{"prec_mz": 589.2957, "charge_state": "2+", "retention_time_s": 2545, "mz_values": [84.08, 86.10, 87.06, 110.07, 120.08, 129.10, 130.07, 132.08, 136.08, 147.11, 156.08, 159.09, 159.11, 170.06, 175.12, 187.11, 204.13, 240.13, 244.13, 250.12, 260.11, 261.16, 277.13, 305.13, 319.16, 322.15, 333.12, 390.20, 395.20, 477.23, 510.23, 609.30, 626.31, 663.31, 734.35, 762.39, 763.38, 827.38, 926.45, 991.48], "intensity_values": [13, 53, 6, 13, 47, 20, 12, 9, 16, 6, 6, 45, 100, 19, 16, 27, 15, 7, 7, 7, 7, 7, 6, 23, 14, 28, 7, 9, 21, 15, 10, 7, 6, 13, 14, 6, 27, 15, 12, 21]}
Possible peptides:
1) SVGSLAWSADGK - almost certain, 99%
Modifications: none | Molecular formula: C51H80N14O18 | Calculated monoisotopic mass: 1176.5775 Da | Intensity explained: 52% | Bonds covered: 9 of 11 | Residues the ladder does not order: S1-V2, S4-L5
Identified fragments:
ion	m/z
y1+	147.11
y2+	204.13
y3+	319.16
y4+	390.20
y5+	477.23
y6+	663.31
y7+	734.35
y10+	991.48
b2+	187.11
b3+	244.13
y1-H2O+	129.10
a2+	159.11
imm. K-NH3	84.08
imm. L/I	86.10
imm. W	159.09

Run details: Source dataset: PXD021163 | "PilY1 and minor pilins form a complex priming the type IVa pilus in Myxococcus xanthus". The sample derives from Myxococcus xanthus DK 1622. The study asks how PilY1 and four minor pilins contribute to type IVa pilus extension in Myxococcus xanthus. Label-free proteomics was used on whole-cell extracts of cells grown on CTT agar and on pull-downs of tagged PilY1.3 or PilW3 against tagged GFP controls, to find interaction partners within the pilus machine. Conditions of this sample: strain: DK1622 derivative. Enzymatic digestion was performed using trypsin. Data were collected on Q Exactive.